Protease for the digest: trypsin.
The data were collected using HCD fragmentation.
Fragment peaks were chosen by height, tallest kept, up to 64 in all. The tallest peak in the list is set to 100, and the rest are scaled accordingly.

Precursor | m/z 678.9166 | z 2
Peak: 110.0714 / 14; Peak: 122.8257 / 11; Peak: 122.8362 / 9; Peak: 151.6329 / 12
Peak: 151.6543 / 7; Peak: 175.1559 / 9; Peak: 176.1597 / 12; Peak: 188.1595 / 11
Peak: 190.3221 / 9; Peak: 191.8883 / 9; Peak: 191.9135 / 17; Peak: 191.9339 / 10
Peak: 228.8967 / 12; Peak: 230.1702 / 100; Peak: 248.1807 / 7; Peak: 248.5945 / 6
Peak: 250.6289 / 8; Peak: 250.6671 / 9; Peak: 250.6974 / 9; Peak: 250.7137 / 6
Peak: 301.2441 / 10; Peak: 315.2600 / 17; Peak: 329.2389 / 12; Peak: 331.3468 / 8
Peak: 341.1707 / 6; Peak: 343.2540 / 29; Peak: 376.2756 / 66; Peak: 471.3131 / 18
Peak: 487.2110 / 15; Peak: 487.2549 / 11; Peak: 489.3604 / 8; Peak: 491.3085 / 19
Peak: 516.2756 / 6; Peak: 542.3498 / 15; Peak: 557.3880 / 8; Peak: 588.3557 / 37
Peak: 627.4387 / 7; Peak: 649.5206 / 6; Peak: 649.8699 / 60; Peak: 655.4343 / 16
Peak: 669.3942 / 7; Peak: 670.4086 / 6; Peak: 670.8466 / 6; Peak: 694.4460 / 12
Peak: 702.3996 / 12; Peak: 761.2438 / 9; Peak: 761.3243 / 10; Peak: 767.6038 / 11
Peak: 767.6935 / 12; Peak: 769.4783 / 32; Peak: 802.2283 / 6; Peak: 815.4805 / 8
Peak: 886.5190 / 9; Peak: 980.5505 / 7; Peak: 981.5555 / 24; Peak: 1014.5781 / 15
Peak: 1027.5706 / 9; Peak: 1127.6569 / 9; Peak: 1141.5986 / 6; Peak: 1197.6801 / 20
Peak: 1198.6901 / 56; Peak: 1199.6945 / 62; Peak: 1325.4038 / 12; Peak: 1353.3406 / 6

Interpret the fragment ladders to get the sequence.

For precursor m/z 678.9166 and charge 2+: neutral mass 1355.819 Da.

y series read C-terminus first; origin at water plus a proton (19.018):
y1 376.2756: +357.2578 = K(+229.16)
y3 588.3557: +212.0801 = a gap that could be D + P
y4 702.3996: +114.0439 = N
y5 815.4805: +113.0809 = L/I
y6 886.5190: +71.0385 = A
y7 1014.5781: +128.0591 = Q
From the final y ion to the whole peptide (MH+): 342.25 = L/I with the terminal +229.16

b series, read from the N-terminus, beginning at a proton (1.007):
b1 343.2540: +342.2467 = L/I with the terminal +229.16
b2 471.3131: +128.0591 = Q
b3 542.3498: +71.0367 = A
b4 655.4343: +113.0845 = L/I
b5 769.4783: +114.0440 = N
b7 981.5555: +212.0772 = a gap that could be D + P
Whole peptide (MH+, less water) minus the last b ion: 357.26 = K(+229.16)

Putting the steps together: (tmt)-LQALN[212.0772 Da]K(tmt). This is not a full sequence. I and L are not distinguished.

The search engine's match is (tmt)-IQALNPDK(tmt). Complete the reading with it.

212.0772 = PD (calculated 212.080)
Calculated mass 1355.818 Da; observed 1355.819 Da.

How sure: confident
Interpreted peaks: whole tag = 230.17; a1 = 315.26; b1 = 343.25; y1 = 376.28; b2 = 471.31; b3 = 542.35; y3 = 588.36; a4 = 627.44; b4 = 655.43; p-NH3^2 = 670.41; y4 = 702.40; b5 = 769.48; y5 = 815.48; y6 = 886.52; b7 = 981.56; y7 = 1014.58